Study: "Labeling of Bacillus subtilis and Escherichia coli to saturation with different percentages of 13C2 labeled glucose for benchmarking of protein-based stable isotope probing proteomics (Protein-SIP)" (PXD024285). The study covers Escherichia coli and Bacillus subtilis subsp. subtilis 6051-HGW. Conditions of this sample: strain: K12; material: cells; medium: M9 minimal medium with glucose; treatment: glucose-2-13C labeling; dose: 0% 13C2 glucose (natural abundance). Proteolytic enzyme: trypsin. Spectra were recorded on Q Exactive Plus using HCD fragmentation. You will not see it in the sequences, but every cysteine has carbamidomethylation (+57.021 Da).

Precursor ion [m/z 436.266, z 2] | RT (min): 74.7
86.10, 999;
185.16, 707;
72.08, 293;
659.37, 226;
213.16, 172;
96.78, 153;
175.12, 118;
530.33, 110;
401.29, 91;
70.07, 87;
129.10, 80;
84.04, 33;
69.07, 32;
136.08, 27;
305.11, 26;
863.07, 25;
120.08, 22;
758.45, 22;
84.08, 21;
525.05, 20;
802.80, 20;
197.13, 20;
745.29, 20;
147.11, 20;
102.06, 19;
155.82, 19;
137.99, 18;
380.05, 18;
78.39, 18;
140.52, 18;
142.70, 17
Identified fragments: 72.08 V immonium; 84.04 E-H2O immonium; 86.10 L/I immonium; 102.06 E immonium; 175.12 y1; 185.16 a2; 213.16 b2; 401.29 y3; 530.33 y4; 659.37 y5; 758.45 y6
Assignment: IVEELLR
Confidence: confident
Other contenders: nothing close
PTMs: none | Bond coverage: 5 of 6 | Observed mass: 870.517 Da | Order taken from the database: none